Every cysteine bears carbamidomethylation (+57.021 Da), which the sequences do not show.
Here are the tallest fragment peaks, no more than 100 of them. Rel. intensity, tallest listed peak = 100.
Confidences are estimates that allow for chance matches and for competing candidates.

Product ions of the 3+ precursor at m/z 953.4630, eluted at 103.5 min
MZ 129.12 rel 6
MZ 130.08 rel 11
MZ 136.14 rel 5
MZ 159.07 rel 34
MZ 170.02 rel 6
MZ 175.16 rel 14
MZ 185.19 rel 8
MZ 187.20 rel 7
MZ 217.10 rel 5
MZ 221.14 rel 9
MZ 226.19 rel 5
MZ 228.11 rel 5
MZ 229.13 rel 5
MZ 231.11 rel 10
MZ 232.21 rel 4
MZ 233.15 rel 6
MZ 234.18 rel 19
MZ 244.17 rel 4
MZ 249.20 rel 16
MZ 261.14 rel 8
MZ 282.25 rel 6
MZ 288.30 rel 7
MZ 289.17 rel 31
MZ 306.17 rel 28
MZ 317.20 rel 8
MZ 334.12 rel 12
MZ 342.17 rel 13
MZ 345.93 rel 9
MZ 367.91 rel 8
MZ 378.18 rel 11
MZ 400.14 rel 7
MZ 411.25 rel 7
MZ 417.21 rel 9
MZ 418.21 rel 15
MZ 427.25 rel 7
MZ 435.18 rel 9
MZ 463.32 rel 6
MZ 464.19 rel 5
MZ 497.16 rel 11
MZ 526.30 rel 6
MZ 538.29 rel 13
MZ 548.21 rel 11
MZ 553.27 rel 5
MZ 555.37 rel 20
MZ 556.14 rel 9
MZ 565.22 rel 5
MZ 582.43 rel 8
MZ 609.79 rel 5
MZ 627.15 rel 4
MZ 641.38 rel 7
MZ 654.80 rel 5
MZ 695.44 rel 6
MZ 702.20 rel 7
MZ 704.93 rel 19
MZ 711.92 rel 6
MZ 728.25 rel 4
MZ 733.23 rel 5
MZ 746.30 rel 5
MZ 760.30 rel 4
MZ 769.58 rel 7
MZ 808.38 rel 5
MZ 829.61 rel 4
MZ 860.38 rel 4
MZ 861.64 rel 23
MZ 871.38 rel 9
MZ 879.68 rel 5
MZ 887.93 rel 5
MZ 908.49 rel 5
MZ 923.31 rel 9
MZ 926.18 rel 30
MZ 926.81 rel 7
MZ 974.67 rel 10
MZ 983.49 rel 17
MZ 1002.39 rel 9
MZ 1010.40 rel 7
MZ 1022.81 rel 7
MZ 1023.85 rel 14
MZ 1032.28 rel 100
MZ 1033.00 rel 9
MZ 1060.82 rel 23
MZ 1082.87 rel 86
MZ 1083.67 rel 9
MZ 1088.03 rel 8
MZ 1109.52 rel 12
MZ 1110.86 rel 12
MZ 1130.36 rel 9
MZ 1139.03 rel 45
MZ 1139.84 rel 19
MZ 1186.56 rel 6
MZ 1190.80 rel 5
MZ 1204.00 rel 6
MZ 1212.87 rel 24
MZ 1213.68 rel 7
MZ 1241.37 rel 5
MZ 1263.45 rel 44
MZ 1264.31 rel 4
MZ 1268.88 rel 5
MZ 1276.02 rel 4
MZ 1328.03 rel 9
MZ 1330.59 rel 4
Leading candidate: WFTFLTPDELAELADATENRPHER
Confidence: secure
Modifications: none
Molecular formula: C128H188N34O41
Mass error: +0.0 ppm
Taxon: Mycolicibacterium smegmatis
Order taken from the database: W1-F2, L10-A11, L13-D15, A16-E18, N19-R20, H22-E23
Fragment ions:
mz,ion
1032.28,y18++
1082.87,y19++ or b19++
1139.03,y20++
1263.45,y22++
159.07,immonium W
926.18,y16++
306.17,a2
1212.87,y21++
861.64,y15++
555.37,y9++
704.93,y12++
983.49,y17++
175.16,y1
538.29,y4
334.12,b2
1109.52,y9
974.67,y17-H2O++
417.21,b3-H2O
221.14,y3++
435.18,b3
582.43,b4
769.58,y13++
695.44,b5
808.38,y6

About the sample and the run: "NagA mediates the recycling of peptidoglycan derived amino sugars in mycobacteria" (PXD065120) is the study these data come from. Sample organism: Mycolicibacterium smegmatis. Recorded for this sample: material: whole cells; medium: Middlebrook 7H9; time: mid-exponential phase (OD600 0.8); genotype: wild type. The digesting enzyme was trypsin. Which instrument? Orbitrap Fusion. Fragments were measured at unit resolution, so match them within 0.5 m/z.